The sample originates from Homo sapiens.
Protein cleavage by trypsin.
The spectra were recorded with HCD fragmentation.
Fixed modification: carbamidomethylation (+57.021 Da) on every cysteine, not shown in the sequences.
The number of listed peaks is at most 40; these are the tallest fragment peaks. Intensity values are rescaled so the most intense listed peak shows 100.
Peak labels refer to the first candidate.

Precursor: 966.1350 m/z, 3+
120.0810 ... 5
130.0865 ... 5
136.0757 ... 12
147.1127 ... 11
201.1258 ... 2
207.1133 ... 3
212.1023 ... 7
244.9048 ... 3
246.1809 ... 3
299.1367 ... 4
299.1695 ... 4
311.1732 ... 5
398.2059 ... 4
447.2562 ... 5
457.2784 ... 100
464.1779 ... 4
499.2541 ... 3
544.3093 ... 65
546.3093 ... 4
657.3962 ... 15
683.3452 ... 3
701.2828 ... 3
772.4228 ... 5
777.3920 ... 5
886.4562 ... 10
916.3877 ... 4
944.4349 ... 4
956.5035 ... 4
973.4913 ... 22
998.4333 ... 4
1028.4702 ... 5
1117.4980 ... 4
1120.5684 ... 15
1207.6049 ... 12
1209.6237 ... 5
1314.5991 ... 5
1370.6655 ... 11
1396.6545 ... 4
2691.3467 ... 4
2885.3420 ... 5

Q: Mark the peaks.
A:
147.11: y1 +K
246.18: y2 +V
457.28: y4 +PN
544.31: y5 +S
657.40: y6 +I
772.42: y7 +D
886.46: y8 +N
973.49: y9 +S
1120.57: y10 +F
1207.60: y11 +S
1370.67: y12 +Y
299.17: b3 +LNA
1028.47: b10
1314.60: b13 +NGD
130.09: y1-NH3
201.13: int IS
212.10: int PN
299.14: int SPN
311.17: int PNV
398.21: int SPNV
464.18: int FSND
120.08: immonium F
136.08: immonium Y

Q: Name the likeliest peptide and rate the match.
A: LNASDLDEGLNGDIVYSFSNDISPNVK [secure]